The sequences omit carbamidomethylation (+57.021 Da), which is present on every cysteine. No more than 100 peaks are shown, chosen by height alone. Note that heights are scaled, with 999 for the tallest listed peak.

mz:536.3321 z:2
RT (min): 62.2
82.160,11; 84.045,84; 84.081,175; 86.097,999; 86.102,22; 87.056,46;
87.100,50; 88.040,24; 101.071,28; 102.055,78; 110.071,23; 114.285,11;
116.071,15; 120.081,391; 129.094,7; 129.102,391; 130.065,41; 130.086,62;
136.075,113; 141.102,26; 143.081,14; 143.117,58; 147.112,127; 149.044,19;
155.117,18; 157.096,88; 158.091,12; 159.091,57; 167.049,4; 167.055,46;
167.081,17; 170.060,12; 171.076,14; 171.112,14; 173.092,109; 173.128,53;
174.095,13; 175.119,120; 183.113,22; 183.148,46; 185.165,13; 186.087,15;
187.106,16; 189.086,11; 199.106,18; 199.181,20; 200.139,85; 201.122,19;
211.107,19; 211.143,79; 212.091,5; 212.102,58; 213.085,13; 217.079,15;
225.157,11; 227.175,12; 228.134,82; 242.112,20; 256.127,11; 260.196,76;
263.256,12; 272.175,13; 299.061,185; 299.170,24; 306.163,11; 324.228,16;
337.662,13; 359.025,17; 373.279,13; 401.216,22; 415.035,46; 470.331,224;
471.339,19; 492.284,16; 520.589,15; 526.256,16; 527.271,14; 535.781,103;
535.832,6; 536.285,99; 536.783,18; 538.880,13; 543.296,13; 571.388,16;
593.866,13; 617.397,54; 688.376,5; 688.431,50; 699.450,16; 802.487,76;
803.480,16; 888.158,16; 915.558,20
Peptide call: GVLNAFPLIK (0.99)
Mods: none; Elemental formula: C52H86N12O12; Calculated monoisotopic mass: 1070.6488 Da; Precursor mass error: +0.8 ppm; Matched intensity: 60%; Bonds covered: 7 of 9; From protein: Glycerol-3-phosphate dehydrogenase NAD-dependent C-terminal domain-containing protein (PTTT1_LOCUS7271, A0A8J9S0X0); Organism: Phaeodactylum tricornutum; Neutral mass: 1070.650 Da
Peak labels: 86.097: immonium L/I | 129.102: a2 | 120.081: immonium F | 470.331: y4 | 84.081: immonium K-NH3 | 147.112: y1 | 157.096: b2 | 200.139: int(LN-CO) | 228.134: int(LN) | 211.143: int(PL) | 260.196: y2 | 130.086: y1-NH3 | 617.397: y5 | 87.100: immonium L/I 13C | 688.431: y6 | 87.056: immonium N | 183.148: int(PL-CO) | 299.170: int(LNA) | 915.558: y8 | 199.181: int(LI-CO) | 471.339: y4 13C | 324.228: int(PLI) | 186.087: int(NA) | 373.279: y3 | 227.175: int(LI) | 158.091: int(NA-CO)

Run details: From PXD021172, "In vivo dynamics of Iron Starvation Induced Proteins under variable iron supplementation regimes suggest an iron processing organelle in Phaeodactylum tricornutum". Sample source (organism): Phaeodactylum tricornutum. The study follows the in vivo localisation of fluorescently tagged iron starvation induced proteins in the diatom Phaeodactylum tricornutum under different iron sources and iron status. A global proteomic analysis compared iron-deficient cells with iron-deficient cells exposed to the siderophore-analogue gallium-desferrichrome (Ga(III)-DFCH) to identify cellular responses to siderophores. Digestion enzyme: trypsin. Data acquired on Q Exactive Plus.